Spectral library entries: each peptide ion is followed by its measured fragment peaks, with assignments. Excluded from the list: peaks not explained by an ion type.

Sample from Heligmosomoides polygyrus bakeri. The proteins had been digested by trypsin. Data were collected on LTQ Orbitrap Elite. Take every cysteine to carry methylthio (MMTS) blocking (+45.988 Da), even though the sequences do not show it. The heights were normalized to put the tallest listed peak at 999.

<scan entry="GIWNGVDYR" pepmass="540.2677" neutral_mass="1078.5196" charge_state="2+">
<mz>136.075 143.117 159.091 338.182 446.702 453.210 455.216 531.758 552.278 609.300 706.316 723.343 892.396 909.422</mz>
<abundance>83 636 999 697 276 194 47 61 92 553 137 755 136 617</abundance>
<ann>"Imm-Y" "a2" "Imm-W" "y2" "y7-NH3^2" "y3" "y7^2" "parent-NH3^2" "y4" "y5" "y6-NH3" "y6" "y7-NH3" "y7"</ann>
</scan>
Match probability: 99%

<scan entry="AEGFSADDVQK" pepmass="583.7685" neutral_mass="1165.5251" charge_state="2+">
<mz>102.054 120.080 129.101 147.112 177.102 201.087 205.097 258.108 275.171 292.131 374.241 489.267 604.295 675.332 762.363 966.453</mz>
<abundance>133 186 326 196 203 661 76 425 163 100 105 104 203 274 922 999</abundance>
<ann>"Imm-E" "Imm-F" "y1-H2O" "y1" "internal-GF-CO" "b2" "internal-GF" "b3" "y2" "internal-GFS" "y3" "y4" "y5" "y6" "y7" "y9"</ann>
</scan>
Match probability: 99%

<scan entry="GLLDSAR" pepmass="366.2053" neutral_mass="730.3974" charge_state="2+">
<mz>143.117 158.091 171.112 175.118 201.123 229.118 246.156 281.153 284.197 316.161 333.188 357.200 448.214 561.299</mz>
<abundance>861 21 217 79 129 43 27 62 14 27 399 37 748 999</abundance>
<ann>"a2" "y1-NH3" "b2" "y1" "internal-LD-CO" "internal-LD" "y2" "y5^2" "b3" "y3-NH3" "y3" "parent-H2O^2" "y4" "y5"</ann>
</scan>
Match probability: 99%

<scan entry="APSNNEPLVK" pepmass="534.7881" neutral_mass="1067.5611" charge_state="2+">
<mz>141.102 147.112 169.095 185.091 202.082 256.129 310.213 370.172 441.736 445.168 456.318 490.758 499.270 542.221 596.232 613.259 699.407 806.373 813.448 823.398 900.479 922.466 997.534</mz>
<abundance>167 172 123 48 15 33 15 18 25 11 155 85 999 46 18 51 64 13 100 51 366 18 37</abundance>
<ann>"a2" "y1" "b2" "internal-PS" "internal-SN" "b3" "internal-PLV" "b4" "y8-H2O^2" "internal-SNNE" "y4" "y9-NH3^2" "y9^2" "internal-PSNNE" "b6-NH3" "b6" "y6" "b8-NH3" "y7" "b8" "y8" "b9" "y9"</ann>
</scan>
Match probability: 99%